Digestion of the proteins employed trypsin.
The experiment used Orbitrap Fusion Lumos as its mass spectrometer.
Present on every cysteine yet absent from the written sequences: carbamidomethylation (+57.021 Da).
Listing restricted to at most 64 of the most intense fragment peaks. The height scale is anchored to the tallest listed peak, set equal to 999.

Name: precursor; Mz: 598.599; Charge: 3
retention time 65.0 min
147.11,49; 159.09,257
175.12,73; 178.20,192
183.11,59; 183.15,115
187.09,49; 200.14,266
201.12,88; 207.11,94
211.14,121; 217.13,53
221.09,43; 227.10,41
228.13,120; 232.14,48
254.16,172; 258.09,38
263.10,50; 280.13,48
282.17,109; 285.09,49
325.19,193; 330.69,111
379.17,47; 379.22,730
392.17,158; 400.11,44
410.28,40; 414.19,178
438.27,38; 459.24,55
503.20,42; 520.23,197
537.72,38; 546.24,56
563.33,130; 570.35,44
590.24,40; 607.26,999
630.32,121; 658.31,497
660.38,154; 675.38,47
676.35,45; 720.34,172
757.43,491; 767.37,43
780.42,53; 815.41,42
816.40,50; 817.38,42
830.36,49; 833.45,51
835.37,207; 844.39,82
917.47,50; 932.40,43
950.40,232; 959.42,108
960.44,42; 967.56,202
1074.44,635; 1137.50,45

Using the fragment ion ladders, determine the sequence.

Taking the precursor at m/z 598.599 with its charge of 3+, we get a neutral mass of 1792.775 Da.

y ions read from the C-terminal end; the starting point is water plus a proton (19.018):
y1 175.12: +156.10 = R
y2 232.14: +57.02 = G
y3 392.17: +160.03 = C(+57.02)
y4 520.23: +128.06 = Q
y5 607.26: +87.03 = S
y6 720.34: +113.08 = L/I
y7 835.37: +115.03 = D
y8 950.40: +115.03 = possibly D
Gap from the last y ion to MH+: 843.38 = a stretch of undetermined residues

The b-ion series, read from the N-terminus, with a start of 1.007 (one proton):
b2 254.16: +253.15 = a gap that could be P + R
b3 414.19: +160.03 = C(+57.02)
b5 658.31: +244.12 = a gap that could be F + P, or L/I + M
b6 844.39: +186.08 = W
b7 959.42: +115.03 = possibly D
b8 1074.44: +115.02 = D

These singly charged ions give only part of the sequence: <253.15>C<244.12>W<115.03>DLSQCGR. Leu and Ile weigh the same, so both are written L.

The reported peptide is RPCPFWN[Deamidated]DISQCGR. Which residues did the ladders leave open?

253.15 Da is RP, whose residues add up to 253.154.
244.12 Da is PF, whose residues add up to 244.121.
115.03 Da is N[Deamidated], whose residues add up to 115.027.
The whole peptide comes to 1792.777 Da, against 1792.775 measured.

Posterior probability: 0.99
Ion assignments: 607.26 is y5; 1074.44 is b8; 658.31 is b5; 159.09 is immonium W; 950.40 is y8; 835.37 is y7; 520.23 is y4; 414.19 is b3; 720.34 is y6; 254.16 is b2; 392.17 is y3; 630.32 is a5; 959.42 is b7; 201.12 is internal IS; 844.39 is b6; 175.12 is y1; 183.11 is internal IS-H2O; 816.40 is a6; 232.14 is y2; 503.20 is y4-NH3; 590.24 is y5-NH3; 537.72 is b8++; 258.09 is internal PC